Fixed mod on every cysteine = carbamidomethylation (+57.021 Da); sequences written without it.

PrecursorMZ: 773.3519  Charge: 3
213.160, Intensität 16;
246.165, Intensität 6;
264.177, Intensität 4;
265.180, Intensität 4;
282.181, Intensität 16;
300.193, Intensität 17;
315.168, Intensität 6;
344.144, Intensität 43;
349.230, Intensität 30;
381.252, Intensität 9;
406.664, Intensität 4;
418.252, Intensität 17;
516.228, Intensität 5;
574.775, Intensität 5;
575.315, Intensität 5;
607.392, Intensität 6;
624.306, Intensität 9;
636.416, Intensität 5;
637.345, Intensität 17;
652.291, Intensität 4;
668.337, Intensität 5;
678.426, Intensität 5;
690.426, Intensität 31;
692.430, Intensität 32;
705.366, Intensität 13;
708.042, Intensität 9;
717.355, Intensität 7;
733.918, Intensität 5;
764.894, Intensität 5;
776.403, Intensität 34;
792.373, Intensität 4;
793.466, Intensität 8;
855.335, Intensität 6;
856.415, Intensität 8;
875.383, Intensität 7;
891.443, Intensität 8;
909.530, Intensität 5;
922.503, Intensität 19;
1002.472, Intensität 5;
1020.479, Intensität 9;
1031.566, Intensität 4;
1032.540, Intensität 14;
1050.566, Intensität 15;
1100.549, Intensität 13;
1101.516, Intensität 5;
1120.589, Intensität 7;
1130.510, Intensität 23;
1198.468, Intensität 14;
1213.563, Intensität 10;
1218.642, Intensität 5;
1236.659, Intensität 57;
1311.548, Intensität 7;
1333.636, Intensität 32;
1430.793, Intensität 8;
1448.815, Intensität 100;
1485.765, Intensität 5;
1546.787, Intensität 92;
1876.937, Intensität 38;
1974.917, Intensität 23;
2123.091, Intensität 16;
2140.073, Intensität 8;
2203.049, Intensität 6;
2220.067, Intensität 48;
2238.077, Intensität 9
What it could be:
- R(+6)T(ph)PPNCAAEDIK(+4)AS(ph)PSSTNK(+4) [90%]
Modifications: a heavy SILAC label on R1, phosphorylation on T2, a SILAC label on K12, phosphorylation on S14 and a SILAC label on K20; Mass error: -0.8 ppm; Explained intensity: 20%; Protein: Zinc finger protein 608 (ZNF608, Q9ULD9); Residues: 480-499; Observed mass: 2317.034 Da; Stretches of unproven order: R1-T2, P3-N5, A7-D10, A13-S14, P15-T18, N19-K20
Peak identities:
b2: 344.14
y18-H3PO4: 1876.94
y18: 1974.92
y6: 637.35
b10: 1198.47
b11-H3PO4: 1213.56
b8-H3PO4: 856.42
y10: 1120.59
b11: 1311.55
y8: 875.38
b2-H3PO4: 246.17
y9-H3PO4: 909.53
b5: 652.29
y2: 265.18
b14-H3PO4++: 792.37
b6++: 406.66

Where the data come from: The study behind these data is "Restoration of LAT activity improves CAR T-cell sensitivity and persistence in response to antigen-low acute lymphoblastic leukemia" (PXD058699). Organism(s): Homo sapiens. Peptides were generated by digestion with trypsin. For these measurements the instrument was Q Exactive HF-X. Fragments with a clear isotope pattern were recalculated as singly charged ions.